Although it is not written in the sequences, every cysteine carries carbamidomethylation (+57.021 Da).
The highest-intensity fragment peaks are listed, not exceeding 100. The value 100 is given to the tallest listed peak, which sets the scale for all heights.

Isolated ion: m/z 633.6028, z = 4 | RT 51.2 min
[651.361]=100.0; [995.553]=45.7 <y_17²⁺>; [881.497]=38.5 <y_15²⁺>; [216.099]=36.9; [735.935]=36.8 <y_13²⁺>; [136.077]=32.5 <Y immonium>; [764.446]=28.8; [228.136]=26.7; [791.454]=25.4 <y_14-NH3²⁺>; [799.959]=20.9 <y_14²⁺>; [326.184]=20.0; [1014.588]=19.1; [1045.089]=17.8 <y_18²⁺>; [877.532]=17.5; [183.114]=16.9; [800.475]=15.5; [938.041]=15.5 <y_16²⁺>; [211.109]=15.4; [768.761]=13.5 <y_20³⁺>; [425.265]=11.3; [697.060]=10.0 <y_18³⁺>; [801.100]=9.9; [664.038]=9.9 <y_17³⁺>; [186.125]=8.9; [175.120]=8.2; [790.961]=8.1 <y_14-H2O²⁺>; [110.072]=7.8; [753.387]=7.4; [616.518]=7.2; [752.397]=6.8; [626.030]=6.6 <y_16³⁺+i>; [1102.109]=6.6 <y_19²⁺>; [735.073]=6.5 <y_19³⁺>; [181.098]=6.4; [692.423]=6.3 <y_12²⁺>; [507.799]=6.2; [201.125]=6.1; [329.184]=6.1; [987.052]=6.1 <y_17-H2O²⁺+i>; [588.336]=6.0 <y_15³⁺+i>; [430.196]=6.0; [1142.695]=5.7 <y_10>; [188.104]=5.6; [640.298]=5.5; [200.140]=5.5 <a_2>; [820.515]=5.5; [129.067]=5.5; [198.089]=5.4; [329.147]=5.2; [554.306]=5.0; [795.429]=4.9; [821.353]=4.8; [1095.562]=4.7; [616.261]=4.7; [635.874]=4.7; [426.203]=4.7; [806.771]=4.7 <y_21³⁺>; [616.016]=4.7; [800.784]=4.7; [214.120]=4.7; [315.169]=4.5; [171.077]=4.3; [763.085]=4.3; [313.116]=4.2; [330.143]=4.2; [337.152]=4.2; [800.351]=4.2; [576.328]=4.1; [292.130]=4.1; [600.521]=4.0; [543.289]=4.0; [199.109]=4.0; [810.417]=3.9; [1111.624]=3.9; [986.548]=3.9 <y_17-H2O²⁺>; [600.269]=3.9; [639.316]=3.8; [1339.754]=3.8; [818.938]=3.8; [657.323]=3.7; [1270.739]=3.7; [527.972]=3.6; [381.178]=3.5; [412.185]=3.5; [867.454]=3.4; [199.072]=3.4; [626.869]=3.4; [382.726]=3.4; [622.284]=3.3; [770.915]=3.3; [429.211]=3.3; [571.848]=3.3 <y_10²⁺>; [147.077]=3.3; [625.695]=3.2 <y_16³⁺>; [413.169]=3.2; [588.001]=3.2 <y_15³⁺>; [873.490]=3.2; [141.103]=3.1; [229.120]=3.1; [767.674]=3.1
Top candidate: LNTNVDLYQSLQKLLADKKLVD
Certainty: probable, 90%
Modifications: none | Formula: C113H191N29O36 | Monoisotopic mass: 2530.4007 Da | Explained intensity: 36% | Taxon: Homo sapiens | Order taken from the database: L11-Q12, K13-D22

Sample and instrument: Sampled organism(s): Homo sapiens. Peptide fragmentation: HCD.